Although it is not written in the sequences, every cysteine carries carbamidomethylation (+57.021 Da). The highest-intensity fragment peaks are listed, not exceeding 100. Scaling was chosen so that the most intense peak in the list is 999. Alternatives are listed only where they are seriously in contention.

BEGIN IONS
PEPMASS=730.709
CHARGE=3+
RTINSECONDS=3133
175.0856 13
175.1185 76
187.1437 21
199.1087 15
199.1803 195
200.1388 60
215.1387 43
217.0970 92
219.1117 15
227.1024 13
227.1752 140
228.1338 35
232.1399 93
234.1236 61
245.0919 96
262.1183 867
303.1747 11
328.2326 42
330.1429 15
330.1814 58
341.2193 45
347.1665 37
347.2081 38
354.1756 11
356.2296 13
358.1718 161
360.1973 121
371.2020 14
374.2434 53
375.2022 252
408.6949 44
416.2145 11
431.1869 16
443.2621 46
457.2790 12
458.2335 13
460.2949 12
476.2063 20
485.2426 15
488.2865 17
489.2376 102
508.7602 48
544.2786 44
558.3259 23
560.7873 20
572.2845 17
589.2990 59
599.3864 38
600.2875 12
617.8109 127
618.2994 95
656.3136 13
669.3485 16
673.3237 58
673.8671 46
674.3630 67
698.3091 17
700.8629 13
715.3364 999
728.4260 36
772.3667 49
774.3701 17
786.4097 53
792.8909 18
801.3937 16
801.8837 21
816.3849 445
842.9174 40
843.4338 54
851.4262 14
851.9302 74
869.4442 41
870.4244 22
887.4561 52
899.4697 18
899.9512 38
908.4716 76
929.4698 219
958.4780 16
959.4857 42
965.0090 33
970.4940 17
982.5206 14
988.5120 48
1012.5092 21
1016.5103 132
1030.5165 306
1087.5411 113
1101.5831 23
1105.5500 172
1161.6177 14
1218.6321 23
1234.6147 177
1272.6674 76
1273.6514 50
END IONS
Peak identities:
175.1185 → y1
303.1747 → y2
360.1973 → y3
489.2376 → y4
715.3364 → y6
358.1718 → y6(2+)
816.3849 → y7
408.6949 → y7(2+)
929.4698 → y8
1030.5165 → y9
1272.6674 → y10
700.8629 → y11(2+)
801.3937 → y13(2+)
851.9302 → y14(2+)
908.4716 → y15(2+)
965.0090 → y16(2+)
262.1183 → b2
375.2022 → b3
488.2865 → b4
698.3091 → y6-NH3
1012.5092 → y9-H2O
792.8909 → y13-NH3(2+)
899.9512 → y15-NH3(2+)
245.0919 → b2-NH3
572.2845 → b9-NH3(2+)
234.1236 → a2
347.2081 → a3
460.2949 → a4
187.1437 → int(LT-CO)
199.1087 → int(TP)
199.1803 → int(IL-CO)
200.1388 → int(NI-CO)
215.1387 → int(LT)
227.1024 → int(PE)
227.1752 → int(IL)
228.1338 → int(NI)
330.1429 → int(SNQ)
341.2193 → int(NIL)
371.2020 → int(QK(+114.04))
416.2145 → int(LTSN)
431.1869 → int(TSNQ)
457.2790 → int(K(+114.04)TL)
485.2426 → int(NQK(+114.04))
558.3259 → int(K(+114.04)TLT)
Possible peptides: {"FNILTSNQK(+114.04)TLTPEEGQR": 0.99}
PTMs: a diglycine remnant of ubiquitin on K9; Calculated mass: 2189.1077 Da; Matched intensity: 67%; Backbone bonds with an ion: 14 of 17; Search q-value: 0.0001; Protein match: Signal transducer and activator of transcription (Stat2, Q3UDU1); Measured neutral mass: 2189.105 Da; Residues whose order the peaks leave open: F1-N2, S6-N7, P13-E14

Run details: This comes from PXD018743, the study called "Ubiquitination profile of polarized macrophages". Material from Mus musculus was analysed. Sample details: material: macrophages; treatment: lipopolysaccharide; extract: K-ε-GG ubiquitin remnant peptide enrichment. Enzyme: trypsin. Data were collected with HCD fragmentation on Q Exactive.